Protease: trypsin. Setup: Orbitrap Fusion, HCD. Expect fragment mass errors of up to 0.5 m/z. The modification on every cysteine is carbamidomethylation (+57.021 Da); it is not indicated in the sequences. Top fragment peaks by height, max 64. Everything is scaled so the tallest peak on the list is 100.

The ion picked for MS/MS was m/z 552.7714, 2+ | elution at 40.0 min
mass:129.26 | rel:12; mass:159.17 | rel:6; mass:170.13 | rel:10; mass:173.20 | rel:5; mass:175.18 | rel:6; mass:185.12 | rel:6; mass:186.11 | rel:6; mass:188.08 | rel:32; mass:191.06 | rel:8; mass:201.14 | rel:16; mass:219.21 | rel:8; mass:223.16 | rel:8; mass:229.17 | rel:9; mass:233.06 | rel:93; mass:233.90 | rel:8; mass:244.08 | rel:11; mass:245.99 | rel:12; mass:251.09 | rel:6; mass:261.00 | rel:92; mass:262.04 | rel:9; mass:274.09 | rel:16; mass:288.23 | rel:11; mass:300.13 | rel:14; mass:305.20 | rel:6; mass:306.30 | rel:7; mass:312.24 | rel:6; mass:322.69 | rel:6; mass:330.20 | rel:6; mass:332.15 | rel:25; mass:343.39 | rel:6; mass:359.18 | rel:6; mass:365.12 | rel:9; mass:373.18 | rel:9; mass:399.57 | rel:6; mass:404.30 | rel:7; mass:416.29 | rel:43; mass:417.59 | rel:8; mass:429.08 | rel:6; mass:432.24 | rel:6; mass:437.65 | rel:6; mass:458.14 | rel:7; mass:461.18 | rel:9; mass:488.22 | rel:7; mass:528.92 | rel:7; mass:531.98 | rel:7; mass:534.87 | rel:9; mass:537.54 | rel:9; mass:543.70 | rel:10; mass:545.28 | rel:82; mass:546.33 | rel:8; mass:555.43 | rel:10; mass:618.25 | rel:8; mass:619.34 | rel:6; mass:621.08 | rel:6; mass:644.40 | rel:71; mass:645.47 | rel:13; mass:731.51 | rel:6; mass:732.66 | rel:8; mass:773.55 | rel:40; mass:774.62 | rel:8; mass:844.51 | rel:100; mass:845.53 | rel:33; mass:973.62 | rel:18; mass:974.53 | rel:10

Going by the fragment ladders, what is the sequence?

With m/z 552.7714 and charge 2+, the precursor has a neutral mass of 1103.528 Da.

y series, reading in from the C-terminus, initial value water plus a proton (19.018):
y1 175.18: +156.16 = R
y3 359.18: +184.00 = possibly A + L/I, or P + S
y4 416.29: +57.11 = G
y5 545.28: +128.99 = E
y6 644.40: +99.12 = V
y7 773.55: +129.15 = E
y8 844.51: +70.96 = A
y9 973.62: +129.11 = E
Beyond the last y ion, up to the whole peptide (MH+): 130.92 = M

b ladder as read from the N-terminus, with a proton (1.007) as the base:
b2 261.00: +259.99 = possibly E + M, or F + L/I, or L/I + M(+15.99), or P + Y
b3 332.15: +71.15 = A
b4 461.18: +129.03 = E

Combined: MEAEVEG{184.00}R. These steps give only the mass of each gap.

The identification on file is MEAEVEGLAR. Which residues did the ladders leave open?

- LA: calculated 184.121, observed 184.00
Calculated mass 1103.528 Da; observed 1103.528 Da.

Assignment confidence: 99%
Fragment matches: 844.51 [y8] | 233.06 [a2] | 261.00 [b2] | 545.28 [y5] | 644.40 [y6] | 416.29 [y4] | 773.55 [y7] | 845.53 [y8 iso1] | 332.15 [b3] | 973.62 [y9] | 645.47 [y6 iso1] | 244.08 [b2-NH3] | 974.53 [y9 iso1] | 543.70 [parent-H2O^2] | 461.18 [b4] | 229.17 [y2-NH3] | 774.62 [y7 iso1] | 546.33 [y5 iso1] | 175.18 [y1] | 359.18 [y3] | 322.69 [y6^2]